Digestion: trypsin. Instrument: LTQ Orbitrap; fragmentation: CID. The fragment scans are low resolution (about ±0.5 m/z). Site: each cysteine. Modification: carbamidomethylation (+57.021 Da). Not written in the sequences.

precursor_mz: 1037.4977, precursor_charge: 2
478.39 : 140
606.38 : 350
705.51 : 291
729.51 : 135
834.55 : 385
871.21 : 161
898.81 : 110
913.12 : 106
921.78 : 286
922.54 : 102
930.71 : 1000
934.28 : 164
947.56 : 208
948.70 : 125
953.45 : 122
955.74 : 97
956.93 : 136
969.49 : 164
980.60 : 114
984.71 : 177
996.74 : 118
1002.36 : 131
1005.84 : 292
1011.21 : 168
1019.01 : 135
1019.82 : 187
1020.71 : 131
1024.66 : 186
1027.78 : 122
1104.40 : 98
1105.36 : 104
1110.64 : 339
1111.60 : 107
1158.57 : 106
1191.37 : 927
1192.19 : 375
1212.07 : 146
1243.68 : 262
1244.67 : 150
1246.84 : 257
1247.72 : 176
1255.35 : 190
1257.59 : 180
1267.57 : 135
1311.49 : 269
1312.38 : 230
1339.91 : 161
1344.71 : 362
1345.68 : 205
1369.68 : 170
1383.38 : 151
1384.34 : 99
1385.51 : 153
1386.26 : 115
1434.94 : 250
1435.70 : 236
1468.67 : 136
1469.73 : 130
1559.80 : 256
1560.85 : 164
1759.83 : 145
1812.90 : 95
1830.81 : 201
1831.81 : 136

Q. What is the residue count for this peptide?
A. A total of 18 residues.

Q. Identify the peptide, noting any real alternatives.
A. TIGQDSQSM[Oxidation]YLEVQYAPK (confident)

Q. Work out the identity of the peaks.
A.
478.39 → y4
606.38 → y5
705.51 → y6
834.55 → y7
947.56 → y8
1110.64 → y9
1257.59 → y10
1344.71 → y11
1559.80 → y13
930.71 → y16++
1369.68 → b12
1468.67 → b13
1759.83 → b15
1830.81 → b16
1812.90 → b16-H2O
948.70 → y8 isotope
1111.60 → y9 isotope
1345.68 → y11 isotope
1469.73 → b13 isotope
1560.85 → y13 isotope
1831.81 → b16 isotope

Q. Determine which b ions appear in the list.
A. b12, b13, b15 and b16.